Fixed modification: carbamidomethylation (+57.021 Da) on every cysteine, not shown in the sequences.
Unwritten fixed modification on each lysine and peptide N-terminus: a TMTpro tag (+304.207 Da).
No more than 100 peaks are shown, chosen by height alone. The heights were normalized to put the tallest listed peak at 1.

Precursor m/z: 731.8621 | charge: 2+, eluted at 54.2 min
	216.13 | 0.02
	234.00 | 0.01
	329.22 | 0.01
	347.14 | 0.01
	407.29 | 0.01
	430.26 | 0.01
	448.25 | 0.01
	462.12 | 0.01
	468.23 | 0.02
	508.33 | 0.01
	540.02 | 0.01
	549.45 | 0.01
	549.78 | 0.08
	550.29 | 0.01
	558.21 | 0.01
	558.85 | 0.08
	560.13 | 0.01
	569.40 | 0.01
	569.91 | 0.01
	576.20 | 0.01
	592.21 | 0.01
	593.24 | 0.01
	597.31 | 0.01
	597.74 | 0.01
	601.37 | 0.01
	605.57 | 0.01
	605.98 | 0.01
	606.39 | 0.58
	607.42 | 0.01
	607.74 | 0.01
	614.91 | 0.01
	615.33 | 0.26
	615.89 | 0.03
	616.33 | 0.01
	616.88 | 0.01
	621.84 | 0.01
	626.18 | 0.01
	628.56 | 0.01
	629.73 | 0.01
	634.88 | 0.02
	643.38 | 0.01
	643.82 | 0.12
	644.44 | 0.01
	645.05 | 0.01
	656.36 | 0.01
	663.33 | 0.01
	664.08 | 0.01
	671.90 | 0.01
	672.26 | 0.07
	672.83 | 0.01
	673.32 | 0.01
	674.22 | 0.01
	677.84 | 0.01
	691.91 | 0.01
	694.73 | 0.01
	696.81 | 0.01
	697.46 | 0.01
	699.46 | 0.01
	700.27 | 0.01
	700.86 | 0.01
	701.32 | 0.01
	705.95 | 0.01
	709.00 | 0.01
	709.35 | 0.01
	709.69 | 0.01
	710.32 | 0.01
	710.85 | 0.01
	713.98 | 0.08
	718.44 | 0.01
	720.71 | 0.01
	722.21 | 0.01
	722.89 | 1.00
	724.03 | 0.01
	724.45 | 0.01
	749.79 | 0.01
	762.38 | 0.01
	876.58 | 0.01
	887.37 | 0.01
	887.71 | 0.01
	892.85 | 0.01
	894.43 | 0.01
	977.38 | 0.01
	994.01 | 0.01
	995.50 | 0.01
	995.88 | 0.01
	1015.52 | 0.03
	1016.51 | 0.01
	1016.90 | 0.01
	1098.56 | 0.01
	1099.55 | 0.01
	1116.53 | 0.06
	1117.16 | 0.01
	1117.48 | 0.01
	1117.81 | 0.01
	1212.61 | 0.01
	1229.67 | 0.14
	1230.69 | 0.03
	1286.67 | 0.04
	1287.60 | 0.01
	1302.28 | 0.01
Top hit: YTSACQTIGGT
Confidence in the match: 99%
Not ruled out: n/a
Modified residues: only the fixed ones
Monoisotopic mass: 1461.7094 Da
Bond coverage: 4 of 10
Observed mass: 1461.710 Da
Specificity: one end was not made by the enzyme
Fragment matches: 1015.52 b6, 1116.53 b7, 1229.67 b8, 1286.67 b9, 216.13 y3-H2O, 722.89 parent-H2O++, 1016.51 b6 M+1, 1230.69 b8 M+1, 1287.60 b9 M+1

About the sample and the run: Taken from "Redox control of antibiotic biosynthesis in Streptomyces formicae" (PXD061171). Organism: Streptomyces formicae. Conditions of this sample: material: whole-cell biomass; medium: SFM agar; time: 5 days growth. The digest was prepared with trypsin. The instrument was Orbitrap Eclipse, and the fragmentation method was CID. MS2 resolution: low (0.5 m/z tolerance).